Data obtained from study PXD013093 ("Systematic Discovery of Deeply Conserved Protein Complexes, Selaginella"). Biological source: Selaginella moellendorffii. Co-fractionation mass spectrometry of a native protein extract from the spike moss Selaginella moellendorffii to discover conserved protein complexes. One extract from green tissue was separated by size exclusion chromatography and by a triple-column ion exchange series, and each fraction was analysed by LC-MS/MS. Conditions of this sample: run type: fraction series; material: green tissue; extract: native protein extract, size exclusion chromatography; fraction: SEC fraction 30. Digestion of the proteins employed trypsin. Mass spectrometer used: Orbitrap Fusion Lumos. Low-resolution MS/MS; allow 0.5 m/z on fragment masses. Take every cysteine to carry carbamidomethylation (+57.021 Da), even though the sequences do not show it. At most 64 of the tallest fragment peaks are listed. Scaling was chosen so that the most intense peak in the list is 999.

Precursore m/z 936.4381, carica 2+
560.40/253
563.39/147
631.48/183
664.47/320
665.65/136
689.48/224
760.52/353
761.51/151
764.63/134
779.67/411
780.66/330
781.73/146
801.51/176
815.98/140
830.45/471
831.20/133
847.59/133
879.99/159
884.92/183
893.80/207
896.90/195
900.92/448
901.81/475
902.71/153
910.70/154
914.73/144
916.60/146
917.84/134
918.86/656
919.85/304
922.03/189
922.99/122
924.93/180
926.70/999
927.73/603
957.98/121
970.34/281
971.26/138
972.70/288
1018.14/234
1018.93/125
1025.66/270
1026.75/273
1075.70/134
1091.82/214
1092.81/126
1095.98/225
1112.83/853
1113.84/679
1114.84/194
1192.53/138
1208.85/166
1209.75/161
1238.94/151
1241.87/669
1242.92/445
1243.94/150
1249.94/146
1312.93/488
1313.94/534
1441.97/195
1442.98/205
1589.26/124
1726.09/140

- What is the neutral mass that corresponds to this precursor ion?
  1870.862 Da. Working: subtract the proton mass 1.00728 from the m/z, then multiply by 2.

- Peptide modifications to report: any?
  Negative.

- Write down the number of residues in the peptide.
  16 residues long.

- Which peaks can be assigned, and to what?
  560.40  b5
631.48  b6
664.47  y5
665.65  y5 isotope
760.52  b7
761.51  b7 isotope
779.67  y6
847.59  b8
926.70  y7
1025.66  y8
1075.70  b10-H2O
1112.83  y9
1113.84  y9 isotope
1208.85  b11
1241.87  y10
1242.92  y10 isotope
1312.93  y11
1441.97  y12
1442.98  y12 isotope
1726.09  b15

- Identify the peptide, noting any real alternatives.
  * APDFEAESVFDQEFIK (high, 99%)

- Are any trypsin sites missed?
  No missed sites.

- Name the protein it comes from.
  thioredoxin-dependent peroxiredoxin (SELMODRAFT_420519, D8SC92), residues 84 to 99; it is shared, with other genes numbering 1.